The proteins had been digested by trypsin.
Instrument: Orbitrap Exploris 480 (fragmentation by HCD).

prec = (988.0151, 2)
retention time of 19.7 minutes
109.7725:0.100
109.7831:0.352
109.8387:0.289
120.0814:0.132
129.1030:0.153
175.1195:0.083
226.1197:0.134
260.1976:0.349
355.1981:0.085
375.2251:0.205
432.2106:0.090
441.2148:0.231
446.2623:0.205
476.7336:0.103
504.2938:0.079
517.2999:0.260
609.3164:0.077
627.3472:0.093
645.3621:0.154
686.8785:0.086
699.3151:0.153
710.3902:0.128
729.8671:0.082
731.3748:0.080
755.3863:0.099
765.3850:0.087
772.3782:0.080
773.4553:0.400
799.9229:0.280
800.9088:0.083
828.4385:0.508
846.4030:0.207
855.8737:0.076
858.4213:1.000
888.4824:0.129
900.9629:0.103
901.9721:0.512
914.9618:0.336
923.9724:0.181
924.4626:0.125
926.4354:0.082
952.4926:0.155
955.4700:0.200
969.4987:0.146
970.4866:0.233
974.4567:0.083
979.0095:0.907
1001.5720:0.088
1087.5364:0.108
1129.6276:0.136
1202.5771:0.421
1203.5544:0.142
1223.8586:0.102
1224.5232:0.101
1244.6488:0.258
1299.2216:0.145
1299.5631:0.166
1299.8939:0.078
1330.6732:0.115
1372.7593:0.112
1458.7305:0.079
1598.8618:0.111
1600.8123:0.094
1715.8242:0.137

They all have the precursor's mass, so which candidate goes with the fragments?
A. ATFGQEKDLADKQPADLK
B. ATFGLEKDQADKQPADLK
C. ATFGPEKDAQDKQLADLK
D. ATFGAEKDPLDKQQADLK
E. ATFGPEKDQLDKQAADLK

Best fit: E

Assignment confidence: 99%
Peak assignments:
858.4213: b16++
979.0095: precursor-H2O++
901.9721: y16++
828.4385: y15++
1202.5771: b11+
773.4553: y7+
260.1976: y2+
914.9618: b17++
799.9229: y14++
517.2999: y5+
1244.6488: y11+
846.4030: b8+
375.2251: y3+
446.2623: y4+
952.4926: y17++
645.3621: y6+
129.1030: y1-H2O+
1715.8242: b16+
1129.6276: y10+
120.0814: immonium F
888.4824: y8+
1330.6732: b12+
1372.7593: y12+
1598.8618: y14+
1087.5364: b10+
1600.8123: b15+
627.3472: y6-H2O+
1001.5720: y9+
765.3850: b14++
686.8785: y12++
355.1981: internal-PEK
974.4567: b9+
800.9088: b15++
729.8671: b13++
731.3748: b7+
1458.7305: b13+